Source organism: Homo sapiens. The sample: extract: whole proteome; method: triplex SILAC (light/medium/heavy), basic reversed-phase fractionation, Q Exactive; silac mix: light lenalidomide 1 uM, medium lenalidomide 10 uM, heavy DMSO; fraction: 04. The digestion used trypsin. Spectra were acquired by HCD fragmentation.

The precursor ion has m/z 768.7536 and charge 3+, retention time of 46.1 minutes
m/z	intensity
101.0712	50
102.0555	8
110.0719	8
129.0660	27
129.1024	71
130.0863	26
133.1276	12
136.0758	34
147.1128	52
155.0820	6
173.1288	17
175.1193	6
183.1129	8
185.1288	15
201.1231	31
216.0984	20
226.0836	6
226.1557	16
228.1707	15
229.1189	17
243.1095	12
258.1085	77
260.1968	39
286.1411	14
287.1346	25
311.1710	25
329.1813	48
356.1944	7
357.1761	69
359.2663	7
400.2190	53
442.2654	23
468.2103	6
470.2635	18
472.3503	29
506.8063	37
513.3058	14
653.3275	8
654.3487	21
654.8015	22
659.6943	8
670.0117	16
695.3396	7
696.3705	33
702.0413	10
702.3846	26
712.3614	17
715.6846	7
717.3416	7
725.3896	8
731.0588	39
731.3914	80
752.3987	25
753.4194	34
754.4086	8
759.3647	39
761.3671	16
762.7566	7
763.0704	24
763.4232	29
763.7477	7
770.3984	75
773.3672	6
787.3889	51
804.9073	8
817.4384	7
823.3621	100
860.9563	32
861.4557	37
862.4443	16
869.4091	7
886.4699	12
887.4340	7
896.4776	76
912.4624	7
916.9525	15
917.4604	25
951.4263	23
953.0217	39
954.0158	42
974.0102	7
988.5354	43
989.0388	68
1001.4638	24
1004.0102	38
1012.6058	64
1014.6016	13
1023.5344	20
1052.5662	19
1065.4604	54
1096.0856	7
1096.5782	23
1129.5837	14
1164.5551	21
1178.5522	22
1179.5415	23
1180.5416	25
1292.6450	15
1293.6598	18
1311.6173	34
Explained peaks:
  147.1128 y1
  260.1968 y2
  359.2663 y3
  472.3503 y4
  1012.6058 y9
  506.8063 y9 2+
  817.4384 y14 2+
  860.9563 y15 2+
  896.4776 y16 2+
  953.0217 y17 2+
  988.5354 y18 2+
  1052.5662 y19 2+
  1096.0856 y20 2+
  731.0588 y20 3+
  201.1231 b2
  329.1813 b3
  400.2190 b4
  513.3058 b5
  1129.5837 b11
  1292.6450 b12
  916.9525 b17 2+
  129.1024 y1-H2O
  130.0863 y1-NH3
  183.1129 b2-H2O
  311.1710 b3-H2O
  654.3487 b7-NH3
  173.1288 a2
  762.7566 prec-H2O 3+
  763.0704 prec-NH3 3+
  287.1346 internal SQA
  101.0712 Imm-Q
  102.0555 Imm-E
  136.0758 Imm-Y
  731.3914 y20 3+ isotope
  861.4557 y15 2+ isotope
  917.4604 b17 2+ isotope
  989.0388 y18 2+ isotope
Best match: ISQALASKENSYPKEADIVIK (prob. 0.99)
Modifications: none; Formula: C102H170N26O34; Protein: RNA polymerase II-associated protein 3 (RPAP3, Q9H6T3); Protein's organism: Homo sapiens
Another precursor seems to contribute: AGEVINQPMM(+15.99)MAAR/2 at m/z 767.86, with b2 129.0660, y1 175.1193, b3 258.1085, b4 357.1761, b5 470.2635, b7 712.3614, y7 823.3621, y8 951.4263, y9 1065.4604, y10 1178.5522